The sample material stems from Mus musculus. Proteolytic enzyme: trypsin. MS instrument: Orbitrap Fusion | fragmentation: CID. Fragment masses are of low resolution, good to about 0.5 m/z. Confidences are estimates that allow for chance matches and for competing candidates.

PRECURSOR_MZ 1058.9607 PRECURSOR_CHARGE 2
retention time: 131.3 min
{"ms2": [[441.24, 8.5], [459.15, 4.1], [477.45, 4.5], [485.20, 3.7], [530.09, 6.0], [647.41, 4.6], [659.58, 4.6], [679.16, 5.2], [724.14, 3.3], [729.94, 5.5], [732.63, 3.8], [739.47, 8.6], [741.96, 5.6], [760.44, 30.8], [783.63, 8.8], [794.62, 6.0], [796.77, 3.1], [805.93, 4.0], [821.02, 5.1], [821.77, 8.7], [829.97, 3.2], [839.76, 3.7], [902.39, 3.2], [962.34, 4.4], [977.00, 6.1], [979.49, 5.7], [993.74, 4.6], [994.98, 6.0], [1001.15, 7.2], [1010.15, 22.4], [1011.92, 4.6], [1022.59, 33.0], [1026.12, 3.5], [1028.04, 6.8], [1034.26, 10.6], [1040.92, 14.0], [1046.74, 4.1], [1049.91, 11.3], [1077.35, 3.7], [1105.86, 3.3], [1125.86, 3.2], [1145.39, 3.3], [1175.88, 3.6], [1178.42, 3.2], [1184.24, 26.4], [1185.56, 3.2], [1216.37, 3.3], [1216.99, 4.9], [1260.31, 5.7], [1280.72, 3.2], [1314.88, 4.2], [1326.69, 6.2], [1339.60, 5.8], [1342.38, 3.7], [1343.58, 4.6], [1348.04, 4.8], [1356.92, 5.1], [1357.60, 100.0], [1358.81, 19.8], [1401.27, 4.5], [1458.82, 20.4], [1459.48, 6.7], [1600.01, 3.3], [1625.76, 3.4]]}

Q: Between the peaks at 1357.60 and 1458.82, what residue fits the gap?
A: A difference of 101.22 is observed; it matches threonine (T), residue mass 101.05.

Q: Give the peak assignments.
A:
m/z 1357.60: y10
m/z 1022.59: y7
m/z 760.44: b7
m/z 1010.15: precursor-H3PO4++
m/z 1458.82: y11
m/z 1049.91: precursor-H2O++
m/z 739.47: y4
m/z 441.24: b4-H2O
m/z 794.62: y12++
m/z 530.09: b5
m/z 1339.60: y10-H2O
m/z 729.94: y11++
m/z 459.15: b4
m/z 1077.35: b10-H2O
m/z 1280.72: b13-H3PO4
m/z 1185.56: y8-H2O
m/z 829.97: y13++

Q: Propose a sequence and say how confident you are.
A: (ac)-AESEAETPGT(ph)PGEFESK(tmt), probability 0.99

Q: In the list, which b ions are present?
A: b4, b5 and b7.

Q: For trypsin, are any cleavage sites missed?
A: None present.